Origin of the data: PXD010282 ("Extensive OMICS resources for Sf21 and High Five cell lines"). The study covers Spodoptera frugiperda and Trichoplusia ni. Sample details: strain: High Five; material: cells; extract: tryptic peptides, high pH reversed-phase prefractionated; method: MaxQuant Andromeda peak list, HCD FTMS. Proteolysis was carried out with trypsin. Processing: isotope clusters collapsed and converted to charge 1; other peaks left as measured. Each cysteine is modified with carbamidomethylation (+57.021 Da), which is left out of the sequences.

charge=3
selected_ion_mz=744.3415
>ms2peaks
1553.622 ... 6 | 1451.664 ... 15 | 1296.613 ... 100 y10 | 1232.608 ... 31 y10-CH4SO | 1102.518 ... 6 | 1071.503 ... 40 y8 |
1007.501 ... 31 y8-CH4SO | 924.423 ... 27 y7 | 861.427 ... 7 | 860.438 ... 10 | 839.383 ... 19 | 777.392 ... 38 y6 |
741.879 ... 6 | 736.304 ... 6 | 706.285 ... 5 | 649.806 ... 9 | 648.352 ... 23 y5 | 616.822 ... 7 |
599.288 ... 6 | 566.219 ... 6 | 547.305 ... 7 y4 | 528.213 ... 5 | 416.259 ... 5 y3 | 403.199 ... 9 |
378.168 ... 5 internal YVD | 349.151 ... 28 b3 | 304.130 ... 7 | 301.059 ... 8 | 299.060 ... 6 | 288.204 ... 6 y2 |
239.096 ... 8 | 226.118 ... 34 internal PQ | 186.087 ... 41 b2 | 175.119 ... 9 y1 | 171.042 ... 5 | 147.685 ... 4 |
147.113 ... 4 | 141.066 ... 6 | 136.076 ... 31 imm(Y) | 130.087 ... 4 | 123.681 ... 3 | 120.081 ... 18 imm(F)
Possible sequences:
* ANYVDVSGEPQFM[Oxidation]ETMQLR, probability 0.99
Formula: C95H147N25O33S2; Monoisotopic mass: 2230.0035 Da; Precursor error: -0.4 ppm; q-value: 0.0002; Species: Trichoplusia ni; Precursor neutral mass: 2230.003 Da; Residues whose order the peaks leave open: A1-N2, V4-E9, P10-Q11